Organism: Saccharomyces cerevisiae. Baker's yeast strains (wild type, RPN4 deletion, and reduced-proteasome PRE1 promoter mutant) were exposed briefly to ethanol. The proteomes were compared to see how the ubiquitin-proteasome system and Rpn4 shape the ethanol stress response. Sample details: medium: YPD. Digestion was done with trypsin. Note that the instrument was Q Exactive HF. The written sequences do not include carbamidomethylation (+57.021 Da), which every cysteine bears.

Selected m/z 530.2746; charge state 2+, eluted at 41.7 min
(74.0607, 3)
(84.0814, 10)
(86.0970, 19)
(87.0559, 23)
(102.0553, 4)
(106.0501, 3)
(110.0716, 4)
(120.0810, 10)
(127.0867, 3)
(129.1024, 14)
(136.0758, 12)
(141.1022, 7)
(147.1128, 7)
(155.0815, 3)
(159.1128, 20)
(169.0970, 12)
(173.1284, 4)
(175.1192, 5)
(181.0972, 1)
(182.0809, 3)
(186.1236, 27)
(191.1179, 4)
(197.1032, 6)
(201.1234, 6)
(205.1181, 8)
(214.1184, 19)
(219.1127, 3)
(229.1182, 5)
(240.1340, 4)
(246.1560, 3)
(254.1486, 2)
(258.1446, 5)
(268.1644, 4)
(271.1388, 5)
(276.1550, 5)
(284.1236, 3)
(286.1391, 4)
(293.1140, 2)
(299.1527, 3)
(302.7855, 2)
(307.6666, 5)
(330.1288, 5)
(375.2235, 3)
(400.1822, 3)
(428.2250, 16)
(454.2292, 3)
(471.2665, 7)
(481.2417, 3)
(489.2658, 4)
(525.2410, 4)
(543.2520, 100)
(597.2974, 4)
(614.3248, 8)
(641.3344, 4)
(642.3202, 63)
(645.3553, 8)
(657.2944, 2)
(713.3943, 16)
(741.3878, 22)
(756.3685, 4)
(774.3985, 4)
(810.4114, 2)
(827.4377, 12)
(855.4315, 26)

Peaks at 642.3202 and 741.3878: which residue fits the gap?
Between the peaks lies a gap of 99.0676, matching valine (V), for which the residue mass is 99.0684.

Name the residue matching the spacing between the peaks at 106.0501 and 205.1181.
It works out to 99.0680, which fits valine (V) (residue mass 99.0684).

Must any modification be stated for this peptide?
No, none to report.

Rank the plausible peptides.
GRVDDVVNVS
Probability: 0.99
Also possible: none found

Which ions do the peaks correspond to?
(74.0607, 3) [?]
(84.0814, 10) [?]
(86.0970, 19) [?]
(87.0559, 23) [imm N]
(102.0553, 4) [?]
(106.0501, 3) [y1]
(110.0716, 4) [?]
(120.0810, 10) [?]
(127.0867, 3) [?]
(129.1024, 14) [?]
(136.0758, 12) [?]
(141.1022, 7) [?]
(147.1128, 7) [?]
(155.0815, 3) [?]
(159.1128, 20) [?]
(169.0970, 12) [?]
(173.1284, 4) [?]
(175.1192, 5) [?]
(181.0972, 1) [?]
(182.0809, 3) [?]
(186.1236, 27) [internal-VN-CO]
(191.1179, 4) [?]
(197.1032, 6) [b2-NH3]
(201.1234, 6) [?]
(205.1181, 8) [y2]
(214.1184, 19) [internal-VN]
(219.1127, 3) [?]
(229.1182, 5) [?]
(240.1340, 4) [?]
(246.1560, 3) [?]
(254.1486, 2) [?]
(258.1446, 5) [?]
(268.1644, 4) [?]
(271.1388, 5) [?]
(276.1550, 5) [?]
(284.1236, 3) [?]
(286.1391, 4) [?]
(293.1140, 2) [?]
(299.1527, 3) [?]
(302.7855, 2) [?]
(307.6666, 5) [?]
(330.1288, 5) [internal-VDD]
(375.2235, 3) [?]
(400.1822, 3) [?]
(428.2250, 16) [b4]
(454.2292, 3) [?]
(471.2665, 7) [?]
(481.2417, 3) [?]
(489.2658, 4) [?]
(525.2410, 4) [b5-H2O]
(543.2520, 100) [b5]
(597.2974, 4) [?]
(614.3248, 8) [a6]
(641.3344, 4) [?]
(642.3202, 63) [b6]
(645.3553, 8) [?]
(657.2944, 2) [?]
(713.3943, 16) [a7]
(741.3878, 22) [b7]
(756.3685, 4) [?]
(774.3985, 4) [?]
(810.4114, 2) [?]
(827.4377, 12) [a8]
(855.4315, 26) [b8]

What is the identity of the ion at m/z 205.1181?
Assignment for m/z 205.1181: y2, i.e. the last 2 residues (VS), charge 1+.

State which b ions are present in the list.
b4, b5, b6, b7 and b8.

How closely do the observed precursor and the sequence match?
Theoretical m/z 530.2751; mass error -0.9 ppm.